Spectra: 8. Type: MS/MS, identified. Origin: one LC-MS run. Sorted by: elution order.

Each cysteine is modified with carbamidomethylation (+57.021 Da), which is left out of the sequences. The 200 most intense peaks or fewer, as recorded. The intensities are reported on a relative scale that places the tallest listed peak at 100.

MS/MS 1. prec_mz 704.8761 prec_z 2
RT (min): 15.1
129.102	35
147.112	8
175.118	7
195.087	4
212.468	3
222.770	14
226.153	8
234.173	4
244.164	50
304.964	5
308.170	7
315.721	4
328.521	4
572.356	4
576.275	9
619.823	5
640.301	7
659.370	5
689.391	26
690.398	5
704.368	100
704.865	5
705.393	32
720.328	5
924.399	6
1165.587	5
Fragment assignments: y2 (244.164) | y1-H2O (129.102) | y2-H2O (226.153) | y1 (147.112) | b3 (308.170) | y11^2 (619.823) | b11 (1165.587)
Possible peptides:
* LGHGDNTTQLKPK | 0.90
PTMs: none
Share of listed intensity explained: 32%
Bond coverage: 4 of 12

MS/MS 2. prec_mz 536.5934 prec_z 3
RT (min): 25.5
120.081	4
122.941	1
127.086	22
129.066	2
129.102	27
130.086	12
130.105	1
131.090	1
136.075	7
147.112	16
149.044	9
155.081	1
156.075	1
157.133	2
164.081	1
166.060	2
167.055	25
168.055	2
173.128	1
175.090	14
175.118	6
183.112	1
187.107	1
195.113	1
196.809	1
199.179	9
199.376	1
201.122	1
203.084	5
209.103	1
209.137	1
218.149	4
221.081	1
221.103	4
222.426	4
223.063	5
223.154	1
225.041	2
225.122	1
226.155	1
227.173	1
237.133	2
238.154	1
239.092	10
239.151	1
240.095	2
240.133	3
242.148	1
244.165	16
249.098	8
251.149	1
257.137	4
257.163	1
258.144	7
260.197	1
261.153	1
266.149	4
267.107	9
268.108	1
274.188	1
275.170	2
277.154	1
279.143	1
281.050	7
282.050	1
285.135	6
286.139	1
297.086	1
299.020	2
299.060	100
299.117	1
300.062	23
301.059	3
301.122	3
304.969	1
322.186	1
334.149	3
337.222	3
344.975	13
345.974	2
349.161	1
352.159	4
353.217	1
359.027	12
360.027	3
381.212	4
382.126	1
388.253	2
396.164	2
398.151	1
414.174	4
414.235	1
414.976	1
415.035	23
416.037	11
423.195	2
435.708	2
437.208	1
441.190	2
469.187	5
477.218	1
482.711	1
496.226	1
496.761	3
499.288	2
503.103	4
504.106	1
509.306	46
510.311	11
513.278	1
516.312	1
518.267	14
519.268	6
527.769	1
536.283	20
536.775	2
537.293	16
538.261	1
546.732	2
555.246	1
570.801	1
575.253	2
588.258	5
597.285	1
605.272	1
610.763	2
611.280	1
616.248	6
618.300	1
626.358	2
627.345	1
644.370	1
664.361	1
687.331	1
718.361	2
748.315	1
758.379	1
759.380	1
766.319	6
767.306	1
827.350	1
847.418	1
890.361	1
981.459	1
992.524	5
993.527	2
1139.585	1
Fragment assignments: y1-H2O (129.102) | y1 (147.112) | a2 (175.090) | y1-NH3 (130.086) | y2-NH3 (258.144) | b5 (616.248) | y8 (992.524) | b4 (469.187) | a5 (588.258) | b2 (203.084) | b7^2 (414.174) | imm. F (120.081) | y8^2 (496.761) | b10^2 (610.763) | y2 (275.170) | a4 (441.190) | y8 M+1 (993.527) | b9^2 (546.732) | y4-NH3 (499.288) | y3 (388.253) | y4 (516.312) | y5-NH3 (627.345) | b7 (827.350) | y9 (1139.585) | y5 (644.370) | y1-NH3 M+1 (131.090) | b8^2 (482.711) | y1-H2O M+1 (130.105)
Possible peptides:
* AMEHFPNHQQLQK | 0.99
PTMs: none
Share of listed intensity explained: 19%
Bond coverage: 9 of 12

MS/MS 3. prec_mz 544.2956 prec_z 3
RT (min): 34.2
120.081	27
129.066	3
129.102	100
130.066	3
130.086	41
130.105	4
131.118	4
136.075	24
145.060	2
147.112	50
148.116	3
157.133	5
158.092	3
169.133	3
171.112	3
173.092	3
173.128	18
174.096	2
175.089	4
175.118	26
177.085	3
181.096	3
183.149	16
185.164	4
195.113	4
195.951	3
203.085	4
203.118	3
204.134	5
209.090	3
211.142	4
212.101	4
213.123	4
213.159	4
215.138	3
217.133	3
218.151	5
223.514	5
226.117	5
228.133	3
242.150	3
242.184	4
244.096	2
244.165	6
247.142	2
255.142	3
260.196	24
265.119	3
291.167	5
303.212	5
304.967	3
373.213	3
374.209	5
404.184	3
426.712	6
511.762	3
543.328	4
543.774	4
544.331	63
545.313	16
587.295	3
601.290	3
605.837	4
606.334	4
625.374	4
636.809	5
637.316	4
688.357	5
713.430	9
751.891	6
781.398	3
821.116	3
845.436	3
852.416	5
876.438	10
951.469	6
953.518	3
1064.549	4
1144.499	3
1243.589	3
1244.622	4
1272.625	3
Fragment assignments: y1-H2O (129.102) | y1 (147.112) | y1-NH3 (130.086) | y2 (260.196) | imm. Y (136.075) | y13^2 (751.891) | b11^2 (636.809) | b11^2 M+1 (637.316) | y1-H2O M+1 (130.105) | y11^2 M+1 (606.334) | y2-H2O (242.184) | y11^2 (605.837) | a11 (1244.622) | b3-NH3 (404.184) | b10^2 (601.290) | b11 (1272.625) | y1 M+1 (148.116)
Possible peptides:
* KYEPPRSDEVAVLK | 0.90
PTMs: none
Share of listed intensity explained: 42%
Bond coverage: 6 of 13

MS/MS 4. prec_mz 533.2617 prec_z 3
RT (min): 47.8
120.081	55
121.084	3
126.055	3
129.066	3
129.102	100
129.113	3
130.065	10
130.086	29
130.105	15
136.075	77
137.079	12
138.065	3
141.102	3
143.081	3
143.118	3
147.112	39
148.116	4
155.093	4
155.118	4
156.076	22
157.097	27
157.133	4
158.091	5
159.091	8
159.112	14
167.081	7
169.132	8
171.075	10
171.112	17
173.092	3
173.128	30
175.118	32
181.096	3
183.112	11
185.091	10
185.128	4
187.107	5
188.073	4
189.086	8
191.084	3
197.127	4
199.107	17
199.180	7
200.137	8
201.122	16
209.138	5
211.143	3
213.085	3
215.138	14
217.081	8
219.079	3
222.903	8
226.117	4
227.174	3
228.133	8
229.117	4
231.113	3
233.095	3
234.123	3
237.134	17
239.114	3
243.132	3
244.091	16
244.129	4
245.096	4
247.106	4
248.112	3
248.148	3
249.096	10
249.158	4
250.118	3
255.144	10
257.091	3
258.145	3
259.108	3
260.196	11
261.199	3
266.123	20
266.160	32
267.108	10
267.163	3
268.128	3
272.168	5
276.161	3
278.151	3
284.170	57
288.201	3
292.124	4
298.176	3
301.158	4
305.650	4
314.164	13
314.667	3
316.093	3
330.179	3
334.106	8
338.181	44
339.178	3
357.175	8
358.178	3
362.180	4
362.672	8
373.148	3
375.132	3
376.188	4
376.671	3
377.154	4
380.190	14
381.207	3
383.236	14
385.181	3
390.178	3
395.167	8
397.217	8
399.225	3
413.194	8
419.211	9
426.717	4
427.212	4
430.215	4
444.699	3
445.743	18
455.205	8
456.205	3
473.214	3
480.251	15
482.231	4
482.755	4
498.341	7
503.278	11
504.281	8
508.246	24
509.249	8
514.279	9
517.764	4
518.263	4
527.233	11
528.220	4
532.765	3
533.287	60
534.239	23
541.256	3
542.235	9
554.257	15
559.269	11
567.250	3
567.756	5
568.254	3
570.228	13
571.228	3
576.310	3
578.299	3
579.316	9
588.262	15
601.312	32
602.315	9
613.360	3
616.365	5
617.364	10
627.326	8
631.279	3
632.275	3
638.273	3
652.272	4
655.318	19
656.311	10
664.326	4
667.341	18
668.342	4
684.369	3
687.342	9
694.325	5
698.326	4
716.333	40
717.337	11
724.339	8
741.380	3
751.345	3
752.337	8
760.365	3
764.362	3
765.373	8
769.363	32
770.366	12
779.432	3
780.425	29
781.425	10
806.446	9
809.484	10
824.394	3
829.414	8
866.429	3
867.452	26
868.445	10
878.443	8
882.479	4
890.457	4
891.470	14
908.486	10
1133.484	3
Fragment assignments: y1-H2O (129.102) | y2 (284.170) | imm. F (120.081) | y6 (716.333) | y1 (147.112) | y2-H2O (266.160) | y5 (601.312) | b6 (769.363) | y1-NH3 (130.086) | b4 (508.246) | b5 (655.318) | a4 (480.251) | a2 (215.138) | b3 (380.190) | y3 (383.236) | b6 M+1 (770.366) | int HQFN (527.233) | y6 M+1 (717.337) | int EHQF (542.235) | y4 (514.279) | y5 M+1 (602.315) | int EHQ (395.167) | b4 M+1 (509.249) | int SMVH (455.205) | y7 (829.414) | b6-NH3 (752.337) | int HQF (413.194) | int DSM (334.106) | y1 M+1 (148.116) | b3-H2O (362.180) | y6-H2O (698.326) | int EHQ-H2O (377.154) | y5^2 (301.158) | int QFN (390.178) | b6^2 (385.181) | b2 (243.132) | imm. F M+1 (121.084) | y2-H2O M+1 (267.163) | b6-NH3^2 (376.671) | int SMVH M+1 (456.205) | int DSM-H2O (316.093) | b6-H2O (751.345)
Possible peptides:
* LEHQFNIDSMVHK | 0.99
PTMs: none
Share of listed intensity explained: 35%
Bond coverage: 11 of 12

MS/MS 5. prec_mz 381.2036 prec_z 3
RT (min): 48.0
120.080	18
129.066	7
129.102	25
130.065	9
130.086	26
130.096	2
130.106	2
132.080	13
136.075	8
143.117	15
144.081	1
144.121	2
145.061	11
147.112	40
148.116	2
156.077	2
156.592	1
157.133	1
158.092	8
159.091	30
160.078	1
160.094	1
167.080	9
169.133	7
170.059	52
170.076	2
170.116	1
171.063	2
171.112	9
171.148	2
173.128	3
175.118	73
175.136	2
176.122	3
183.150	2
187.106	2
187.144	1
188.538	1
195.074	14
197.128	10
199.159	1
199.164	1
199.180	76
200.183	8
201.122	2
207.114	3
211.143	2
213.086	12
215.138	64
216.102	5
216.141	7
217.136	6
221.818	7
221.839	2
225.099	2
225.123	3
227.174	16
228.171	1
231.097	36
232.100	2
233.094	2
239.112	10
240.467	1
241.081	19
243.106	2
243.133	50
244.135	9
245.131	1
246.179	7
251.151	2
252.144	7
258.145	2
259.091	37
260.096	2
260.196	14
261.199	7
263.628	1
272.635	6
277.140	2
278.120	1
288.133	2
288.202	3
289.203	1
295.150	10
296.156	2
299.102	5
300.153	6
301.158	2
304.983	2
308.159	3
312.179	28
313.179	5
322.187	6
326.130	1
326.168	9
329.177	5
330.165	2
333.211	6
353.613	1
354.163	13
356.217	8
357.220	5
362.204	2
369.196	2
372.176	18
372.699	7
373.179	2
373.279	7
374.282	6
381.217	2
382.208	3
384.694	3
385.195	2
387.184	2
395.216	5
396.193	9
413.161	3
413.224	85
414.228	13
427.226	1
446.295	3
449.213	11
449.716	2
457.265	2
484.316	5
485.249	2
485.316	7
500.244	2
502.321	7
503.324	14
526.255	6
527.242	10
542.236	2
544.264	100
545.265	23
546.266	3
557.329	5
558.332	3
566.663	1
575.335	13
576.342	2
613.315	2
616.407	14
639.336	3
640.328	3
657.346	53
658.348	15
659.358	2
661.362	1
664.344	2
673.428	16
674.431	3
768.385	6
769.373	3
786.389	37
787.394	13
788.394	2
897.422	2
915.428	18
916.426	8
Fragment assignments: y4 (544.264) | y3 (413.224) | a2 (199.180) | y1 (175.118) | int LE-CO (215.138) | y5 (657.346) | int LE (243.133) | y6 (786.389) | int EE (259.091) | int EE-CO (231.097) | y2 (312.179) | y4 M+1 (545.265) | int EE-H2O (241.081) | int LEE (372.176) | y7 (915.428) | b2 (227.174) | y5 M+1 (658.348) | y6 M+1 (787.394) | y3 M+1 (414.228) | int LEE-H2O (354.163) | y7-H2O^2 (449.213) | int TH (239.112) | y2-NH3 (295.150) | y4-NH3 (527.242) | y3-NH3 (396.193) | int LE M+1 (244.135) | y1-NH3 (158.092) | b3 (356.217) | a2 M+1 (200.183) | y7 M+1 (916.426) | int LE-CO M+1 (216.141) | y6-H2O (768.385) | y4^2 (272.635) | y4-H2O (526.255) | int IM-CO (217.136) | y3-H2O (395.216) | y2 M+1 (313.179) | y5^2 (329.177) | int LE-H2O (225.123) | y5-H2O (639.336) | y3^2 (207.114) | y6-H2O^2 (384.694) | y4 M+2 (546.266) | y1 M+1 (176.122) | y7-H2O (897.422) | y6 M+2 (788.394) | y7-H2O^2 M+1 (449.716) | int EE M+1 (260.096) | int EE-CO M+1 (232.100) | int LEE M+1 (373.179) | int MT (233.094) | y6-H2O^2 M+1 (385.195) | y2-NH3 M+1 (296.156) | int IM (245.131) | y2^2 (156.592) | y4-H2O^2 (263.628)
Possible peptides:
* LLEEIMTHR | 0.99
PTMs: none
Share of listed intensity explained: 61%
Bond coverage: 7 of 8

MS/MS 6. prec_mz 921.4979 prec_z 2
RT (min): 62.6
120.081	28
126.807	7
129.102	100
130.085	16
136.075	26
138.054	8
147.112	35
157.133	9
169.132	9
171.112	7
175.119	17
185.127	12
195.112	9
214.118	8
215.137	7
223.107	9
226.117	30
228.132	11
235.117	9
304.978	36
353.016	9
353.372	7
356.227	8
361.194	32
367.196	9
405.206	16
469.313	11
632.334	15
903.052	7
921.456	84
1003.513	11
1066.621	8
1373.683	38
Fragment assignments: y1-H2O (129.102) | y12 (1373.683) | y1 (147.112) | y1-NH3 (130.085) | y4 (405.206) | y6 (632.334) | b4 (469.313) | b2 (228.132) | y9 (1003.513) | b3 (356.227)
Possible peptides:
* LNKLEQLEELNLSGNK | 0.90
PTMs: none
Share of listed intensity explained: 40%
Bond coverage: 7 of 15

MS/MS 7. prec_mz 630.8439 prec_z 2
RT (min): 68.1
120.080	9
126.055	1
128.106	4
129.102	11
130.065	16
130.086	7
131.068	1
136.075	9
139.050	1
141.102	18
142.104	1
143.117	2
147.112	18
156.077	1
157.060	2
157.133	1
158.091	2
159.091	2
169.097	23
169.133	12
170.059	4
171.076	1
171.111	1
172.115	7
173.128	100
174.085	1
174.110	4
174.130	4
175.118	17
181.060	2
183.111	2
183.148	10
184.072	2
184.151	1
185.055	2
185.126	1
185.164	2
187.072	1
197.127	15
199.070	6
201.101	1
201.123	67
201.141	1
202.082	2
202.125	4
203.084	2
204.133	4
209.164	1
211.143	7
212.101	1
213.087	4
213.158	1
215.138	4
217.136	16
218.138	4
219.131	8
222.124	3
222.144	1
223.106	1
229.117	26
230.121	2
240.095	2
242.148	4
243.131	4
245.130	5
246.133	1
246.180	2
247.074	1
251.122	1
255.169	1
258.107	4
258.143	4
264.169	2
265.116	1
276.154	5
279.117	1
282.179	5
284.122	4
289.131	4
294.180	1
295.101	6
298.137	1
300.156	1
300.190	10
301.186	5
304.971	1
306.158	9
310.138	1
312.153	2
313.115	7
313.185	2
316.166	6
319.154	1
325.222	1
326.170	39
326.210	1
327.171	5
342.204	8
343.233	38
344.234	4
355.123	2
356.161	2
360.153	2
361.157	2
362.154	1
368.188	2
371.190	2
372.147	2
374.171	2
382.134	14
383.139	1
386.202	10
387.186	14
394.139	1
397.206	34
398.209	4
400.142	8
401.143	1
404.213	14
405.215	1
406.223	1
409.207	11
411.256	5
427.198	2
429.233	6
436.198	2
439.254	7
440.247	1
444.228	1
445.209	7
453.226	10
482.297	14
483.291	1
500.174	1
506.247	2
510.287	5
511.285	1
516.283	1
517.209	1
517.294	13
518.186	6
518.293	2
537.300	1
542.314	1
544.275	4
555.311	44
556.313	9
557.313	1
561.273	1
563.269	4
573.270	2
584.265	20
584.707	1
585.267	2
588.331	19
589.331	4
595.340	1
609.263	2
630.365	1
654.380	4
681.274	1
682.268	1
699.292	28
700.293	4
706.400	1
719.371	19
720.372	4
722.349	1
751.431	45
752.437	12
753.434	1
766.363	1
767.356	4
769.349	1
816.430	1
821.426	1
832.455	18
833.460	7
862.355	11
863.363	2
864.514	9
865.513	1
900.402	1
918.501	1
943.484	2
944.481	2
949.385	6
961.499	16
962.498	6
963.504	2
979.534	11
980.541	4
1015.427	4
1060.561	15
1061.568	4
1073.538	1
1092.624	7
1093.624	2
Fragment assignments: a2 (173.128) | b2 (201.123) | y6 (719.371) | y5 (588.331) | y7 (832.455) | y1 (147.112) | y8 (961.499) | y9 (1060.561) | y3-NH3 (387.186) | y3 (404.213) | y4 (517.294) | y1-H2O (129.102) | b3 (300.190) | y3-H2O (386.202) | int IVE (342.204) | y1-NH3 (130.086) | y7 M+1 (833.460) | int ELMA (445.209) | y8 M+1 (962.498) | b4 (429.233) | int LMA (316.166) | y2 (276.154) | b3-H2O (282.179) | y2-H2O (258.143) | y5 M+1 (589.331) | y9 M+1 (1061.568) | a2 M+1 (174.130) | y6 M+1 (720.372) | b2 M+1 (202.125) | int ELM (374.171) | int AIQ (313.185) | y8-H2O (943.484) | y8-H2O M+1 (944.481) | int ELM-H2O (356.161) | b2-H2O (183.111) | y8 M+2 (963.504) | int IQE (371.190) | y4 M+1 (518.293) | int MAIQ (444.228) | b5 (542.314) | y3 M+1 (405.215)
Possible peptides:
* SIVELMAIQEK | 0.99
PTMs: none
Share of listed intensity explained: 35%
Bond coverage: 9 of 10
Another precursor seems to contribute: APLDIPVPDPVK (2+, m/z 630.86): b2 (169.097) | y2 (246.180) | y3 (343.233) | b4 (397.206) | b5 (510.287) | y5 (555.311) | y6 (654.380) | y7 (751.431) | y8 (864.514) | y10 (1092.624)

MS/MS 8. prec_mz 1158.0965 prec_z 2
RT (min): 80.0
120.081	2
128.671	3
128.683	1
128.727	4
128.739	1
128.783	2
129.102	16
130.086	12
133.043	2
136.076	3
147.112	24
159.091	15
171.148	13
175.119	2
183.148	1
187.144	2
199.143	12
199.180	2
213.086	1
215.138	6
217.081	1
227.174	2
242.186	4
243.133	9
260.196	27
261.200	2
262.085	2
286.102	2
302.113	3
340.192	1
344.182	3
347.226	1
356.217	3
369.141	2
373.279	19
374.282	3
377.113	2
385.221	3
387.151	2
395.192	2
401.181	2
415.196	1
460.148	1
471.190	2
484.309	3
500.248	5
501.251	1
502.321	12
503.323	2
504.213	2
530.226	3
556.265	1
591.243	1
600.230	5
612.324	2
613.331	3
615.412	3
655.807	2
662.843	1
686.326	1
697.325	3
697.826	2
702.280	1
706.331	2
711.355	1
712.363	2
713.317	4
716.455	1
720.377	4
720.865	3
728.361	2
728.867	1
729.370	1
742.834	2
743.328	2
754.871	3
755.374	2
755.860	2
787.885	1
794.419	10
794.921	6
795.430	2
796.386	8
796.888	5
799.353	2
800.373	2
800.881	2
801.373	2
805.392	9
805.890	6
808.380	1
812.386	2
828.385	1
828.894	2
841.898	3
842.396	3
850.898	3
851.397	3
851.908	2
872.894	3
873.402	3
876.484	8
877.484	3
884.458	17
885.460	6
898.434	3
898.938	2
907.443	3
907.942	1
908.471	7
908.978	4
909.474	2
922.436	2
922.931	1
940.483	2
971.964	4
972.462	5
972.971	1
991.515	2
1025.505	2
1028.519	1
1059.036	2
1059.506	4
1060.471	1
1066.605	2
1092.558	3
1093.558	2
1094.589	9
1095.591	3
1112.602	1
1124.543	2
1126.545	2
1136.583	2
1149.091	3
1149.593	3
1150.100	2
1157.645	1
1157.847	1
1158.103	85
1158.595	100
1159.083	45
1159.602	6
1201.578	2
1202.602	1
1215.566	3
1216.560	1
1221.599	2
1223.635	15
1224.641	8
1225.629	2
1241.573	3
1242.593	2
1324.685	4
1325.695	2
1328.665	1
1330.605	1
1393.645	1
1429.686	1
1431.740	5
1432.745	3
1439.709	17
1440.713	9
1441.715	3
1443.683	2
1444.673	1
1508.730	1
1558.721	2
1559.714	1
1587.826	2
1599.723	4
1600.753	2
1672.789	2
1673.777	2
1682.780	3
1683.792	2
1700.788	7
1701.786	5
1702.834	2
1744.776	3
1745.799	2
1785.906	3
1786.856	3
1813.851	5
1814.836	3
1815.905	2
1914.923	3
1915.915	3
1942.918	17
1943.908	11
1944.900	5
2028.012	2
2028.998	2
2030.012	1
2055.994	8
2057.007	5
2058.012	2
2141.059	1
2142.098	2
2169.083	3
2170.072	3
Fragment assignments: parent^2 M+1 (1158.595) | parent^2 (1158.103) | y2 (260.196) | y1 (147.112) | y3 (373.279) | b7 (884.458) | b16 (1942.918) | b12 (1439.709) | y1-H2O (129.102) | imm. W (159.091) | b10 (1223.635) | a2 (171.148) | y1-NH3 (130.086) | b2 (199.143) | y4 (502.321) | b16 M+1 (1943.908) | y13^2 (794.419) | b12 M+1 (1440.713) | int LE (243.133) | b9 (1094.589) | y7 (876.484) | b10 M+1 (1224.641) | b17 (2055.994) | y15^2 (908.471) | b14 (1700.788) | y13^2 M+1 (794.921) | b7 M+1 (885.460) | int TL (215.138) | b14 M+1 (1701.786) | b17 M+1 (2057.007) | b4 (500.248) | b15 (1813.851) | b16 M+2 (1944.900) | b16^2 M+1 (972.462) | y12 (1431.740) | b11 (1324.685) | y15^2 M+1 (908.978) | y2-H2O (242.186) | b13 (1599.723) | b16^2 (971.964) | b18 M+1 (2170.072) | y9 (1092.558) | b15-H2O^2 (898.434) | parent-H2O^2 M+1 (1149.593) | b14-H2O^2 M+1 (842.396) | b9 M+1 (1095.591) | a16 (1914.923) | b12 M+2 (1441.715) | y5 (615.412) | b5 (613.331) | int LET (344.182) | y7 M+1 (877.484) | b14-H2O (1682.780) | y12 M+1 (1432.745) | b14^2 M+1 (851.397) | int WD (302.113) | b18 (2169.083) | b14^2 (850.898) | parent-H2O^2 (1149.091) | a16 M+1 (1915.915) | int LEL (356.217) | y3 M+1 (374.282) | y4-H2O (484.309) | b14-H2O^2 (841.898) | b15^2 (907.443) | b3 (385.221) | b6 (728.361) | int CTLE (504.213) | y2 M+1 (261.200) | a17 M+1 (2028.998) | a14 (1672.789) | b10^2 (612.324) | int TL-CO (187.144) | b13^2 (800.373) | int LL-CO (199.180) | int VWD (401.181) | y13^2 M+2 (795.430) | a17 (2028.012) | b11 M+1 (1325.695) | y13 (1587.826) | int TDC (377.113) | int CT (262.085) | y17^2 (1059.036) | y4 M+1 (503.323) | b15-H2O^2 M+1 (898.938) | y8 (991.515) | b13^2 M+1 (800.881) | imm. C(cam) (133.043) | y15^2 M+2 (909.474) | b17 M+2 (2058.012) | b14-H2O M+1 (1683.792) | parent-H2O^2 M+2 (1150.100) | a9 (1066.605) | y10 (1221.599) | y9 M+1 (1093.558) | int LL (227.174) | b11^2 (662.843) | b16^2 M+2 (972.971) | a17 M+2 (2030.012) | b6 M+1 (729.370) | y6 (716.455) | b4 M+1 (501.251) | int WDL (415.196) | b15^2 M+1 (907.942) | b12-H2O^2 (711.355) | int TD (217.081)
Possible peptides:
* VVWDLDRPLETDCTLELLK | 0.99
PTMs: only the fixed ones
Share of listed intensity explained: 75%
Bond coverage: 16 of 18

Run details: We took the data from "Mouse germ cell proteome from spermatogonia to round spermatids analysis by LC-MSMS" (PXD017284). The sample analysed here came from Mus musculus. Recorded for this sample: material: male germ cells; fraction: fraction 2. enzyme=trypsin. Acquisition details: instrument Q Exactive HF, fragmentation HCD.